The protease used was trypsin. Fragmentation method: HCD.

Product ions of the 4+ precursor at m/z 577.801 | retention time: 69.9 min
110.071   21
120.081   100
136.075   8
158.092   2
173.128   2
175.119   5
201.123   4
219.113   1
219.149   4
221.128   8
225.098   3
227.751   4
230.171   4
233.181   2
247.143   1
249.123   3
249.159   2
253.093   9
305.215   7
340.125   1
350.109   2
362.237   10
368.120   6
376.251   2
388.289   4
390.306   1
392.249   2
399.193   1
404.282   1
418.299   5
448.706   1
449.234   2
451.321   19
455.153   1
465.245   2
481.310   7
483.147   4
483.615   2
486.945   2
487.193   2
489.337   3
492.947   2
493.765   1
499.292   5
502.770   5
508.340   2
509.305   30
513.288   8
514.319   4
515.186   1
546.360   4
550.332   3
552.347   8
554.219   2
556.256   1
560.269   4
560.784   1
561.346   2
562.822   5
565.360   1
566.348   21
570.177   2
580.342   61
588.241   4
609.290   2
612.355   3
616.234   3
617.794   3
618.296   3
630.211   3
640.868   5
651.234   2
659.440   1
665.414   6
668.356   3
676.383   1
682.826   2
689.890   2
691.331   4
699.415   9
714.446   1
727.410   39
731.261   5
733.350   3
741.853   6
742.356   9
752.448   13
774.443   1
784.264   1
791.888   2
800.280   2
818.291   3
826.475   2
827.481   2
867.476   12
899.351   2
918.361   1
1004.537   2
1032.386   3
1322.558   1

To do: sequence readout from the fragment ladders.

The precursor's neutral mass is 2307.175 Da, given m/z 577.801 and charge 4+.

Stepping through the y ions from the C-terminus, beginning from water plus a proton (19.018):
y1 451.321: +432.303 = K(+304.21)
y2 566.348: +115.027 = D
y3 665.414: +99.066 = V
y4 752.448: +87.034 = S
y5 867.476: +115.028 = D
y6 1004.537: +137.061 = H
Last y ion to MH+: 1303.65 = residues not identified by this step

b ions read from the N-terminal end; the starting point is a proton (1.007):
b1 362.237: +361.230 = G with the terminal +304.21
b2 509.305: +147.068 = F
b3 580.342: +71.037 = A
b4 727.410: +147.068 = F
b5 826.475: +99.065 = V

Between the cleavages of b 826.475 and y 1004.537, by the precursor mass: 478.18 = residues not identified by this step

Reading, N- to C-terminus: [+304.2071]-GFAFV[478.18]HDSVDK[+304.2071] (unresolved stretches are given as masses).

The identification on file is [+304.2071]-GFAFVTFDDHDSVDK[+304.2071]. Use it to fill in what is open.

TFDD accounts for the 478.18 gap (calc. 478.170).
Whole peptide: calculated 2307.167 Da, measured 2307.175.

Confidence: almost certain
Fragment annotation:
y1 451.321
y2 566.348
y3 665.414
y4 752.448
y5 867.476
y6 1004.537
y6++ 502.770
y8++ 617.794
y9++ 691.331
y10++ 741.853
b1 362.237
b2 509.305
b3 580.342
b4 727.410
b5 826.475
y6-H2O++ 493.765
y8-NH3++ 609.290
y9-NH3++ 682.826
y10-NH3++ 733.350
a2 481.310
a3 552.347
a4 699.415
int. VT-CO 173.128
int. VT 201.123
int. FA 219.113
int. FV-CO 219.149
int. TF-CO 221.128
int. DH-CO 225.098
int. FV 247.143
int. TF 249.123
int. DH 253.093
int. HDS 340.125
int. DDH 368.120
int. DHDS 455.153
int. DDHD 483.147
int. FDDH 515.186
imm. H 110.071
imm. F 120.081
whole tag 305.215
y8++ isotope 618.296
y10++ isotope 742.356